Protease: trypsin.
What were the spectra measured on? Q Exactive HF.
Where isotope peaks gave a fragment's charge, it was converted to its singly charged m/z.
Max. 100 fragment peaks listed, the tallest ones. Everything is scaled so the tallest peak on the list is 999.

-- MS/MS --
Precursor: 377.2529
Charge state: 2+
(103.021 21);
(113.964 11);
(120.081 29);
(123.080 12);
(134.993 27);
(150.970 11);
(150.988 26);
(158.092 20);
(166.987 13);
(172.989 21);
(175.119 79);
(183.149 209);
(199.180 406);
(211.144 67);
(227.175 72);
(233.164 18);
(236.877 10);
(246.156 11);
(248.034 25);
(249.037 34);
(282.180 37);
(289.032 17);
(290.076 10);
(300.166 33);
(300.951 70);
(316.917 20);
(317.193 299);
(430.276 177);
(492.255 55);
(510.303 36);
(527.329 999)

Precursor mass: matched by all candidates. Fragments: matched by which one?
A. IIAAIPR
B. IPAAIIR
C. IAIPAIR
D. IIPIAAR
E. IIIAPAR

Option D. How many b and y ions does each candidate match? 3 for A, 3 for B, 1 for C, 6 for D and 4 for E.

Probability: 99%
Matched peaks:
  175.119 y1+
  246.156 y2+
  317.193 y3+
  430.276 y4+
  527.329 y5+
  227.175 b2+
  158.092 y1-NH3+
  300.166 y3-NH3+
  510.303 y5-NH3+
  199.180 a2+
  183.149 int. IP-CO
  211.144 int. IP
  282.180 int. PIA